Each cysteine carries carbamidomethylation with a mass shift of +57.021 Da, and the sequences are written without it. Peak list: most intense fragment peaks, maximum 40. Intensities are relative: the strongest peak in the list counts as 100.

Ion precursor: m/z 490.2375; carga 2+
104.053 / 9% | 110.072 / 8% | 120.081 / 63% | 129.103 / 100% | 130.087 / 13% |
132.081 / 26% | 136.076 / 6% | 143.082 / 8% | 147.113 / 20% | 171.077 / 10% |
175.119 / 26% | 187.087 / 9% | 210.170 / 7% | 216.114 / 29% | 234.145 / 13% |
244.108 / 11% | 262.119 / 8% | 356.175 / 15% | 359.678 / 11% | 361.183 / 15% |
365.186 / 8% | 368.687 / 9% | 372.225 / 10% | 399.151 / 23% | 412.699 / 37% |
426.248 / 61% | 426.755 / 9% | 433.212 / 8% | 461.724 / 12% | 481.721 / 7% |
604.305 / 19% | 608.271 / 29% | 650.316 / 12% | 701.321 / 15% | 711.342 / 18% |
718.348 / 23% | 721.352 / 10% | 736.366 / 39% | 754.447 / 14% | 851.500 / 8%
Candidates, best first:
* GWKNEMSK 99%
Modifications: none | Molecular formula: C42H66N12O13S | Monoisotopic mass: 978.4593 Da | Explained intensity: 40% | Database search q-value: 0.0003 | Protein: Calmodulin-like protein 12 (LOC116305655, A0A6P8IVY0) | Neutral mass: 978.460 Da | Cleavage: one end was not made by the enzyme | Order not fixed by the main ion series: N4-E5
Assigned peaks:
104.053 / 9% <imm(M)> | 110.072 / 8% <none> | 120.081 / 63% <none> | 129.103 / 100% <y1-H2O> | 130.087 / 13% <y1-NH3> |
132.081 / 26% <none> | 136.076 / 6% <none> | 143.082 / 8% <none> | 147.113 / 20% <y1> | 171.077 / 10% <none> |
175.119 / 26% <none> | 187.087 / 9% <none> | 210.170 / 7% <none> | 216.114 / 29% <a2> | 234.145 / 13% <y2> |
244.108 / 11% <b2> | 262.119 / 8% <none> | 356.175 / 15% <none> | 359.678 / 11% <y6-H2O++> | 361.183 / 15% <none> |
365.186 / 8% <y3> | 368.687 / 9% <y6++> | 372.225 / 10% <none> | 399.151 / 23% <none> | 412.699 / 37% <none> |
426.248 / 61% <none> | 426.755 / 9% <none> | 433.212 / 8% <none> | 461.724 / 12% <y7++> | 481.721 / 7% <prec-NH3++> |
604.305 / 19% <none> | 608.271 / 29% <y5> | 650.316 / 12% <none> | 701.321 / 15% <none> | 711.342 / 18% <none> |
718.348 / 23% <none> | 721.352 / 10% <none> | 736.366 / 39% <y6> | 754.447 / 14% <none> | 851.500 / 8% <none>

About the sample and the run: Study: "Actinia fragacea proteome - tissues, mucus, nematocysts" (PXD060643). Sample: Actinia fragacea. Sample details: extract: SDT buffer protein extract, trypsin digest. The enzyme used for digestion was trypsin. MS2 spectra: HCD, acquired on Q Exactive HF.